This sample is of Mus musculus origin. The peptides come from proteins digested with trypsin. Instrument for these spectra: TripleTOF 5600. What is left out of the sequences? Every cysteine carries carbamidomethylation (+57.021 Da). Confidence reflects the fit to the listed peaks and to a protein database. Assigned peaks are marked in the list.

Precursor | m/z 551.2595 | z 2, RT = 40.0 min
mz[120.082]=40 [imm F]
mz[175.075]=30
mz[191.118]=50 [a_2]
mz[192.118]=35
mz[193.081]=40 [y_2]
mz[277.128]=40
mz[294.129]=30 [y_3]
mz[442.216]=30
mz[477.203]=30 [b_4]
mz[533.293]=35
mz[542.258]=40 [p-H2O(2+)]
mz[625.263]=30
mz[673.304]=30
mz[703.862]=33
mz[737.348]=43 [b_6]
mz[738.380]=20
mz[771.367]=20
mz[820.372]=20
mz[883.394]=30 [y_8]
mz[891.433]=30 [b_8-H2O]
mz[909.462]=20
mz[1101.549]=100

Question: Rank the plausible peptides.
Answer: {"AFEEFLATSS": 0.99}

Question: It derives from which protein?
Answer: Protein LEG1 homolog (Leg1, Q8C6C9), residues 328 to 337.

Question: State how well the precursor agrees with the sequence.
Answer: m/z (calc) = 551.2586; error = +1.7 ppm.

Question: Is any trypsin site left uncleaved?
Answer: No, none.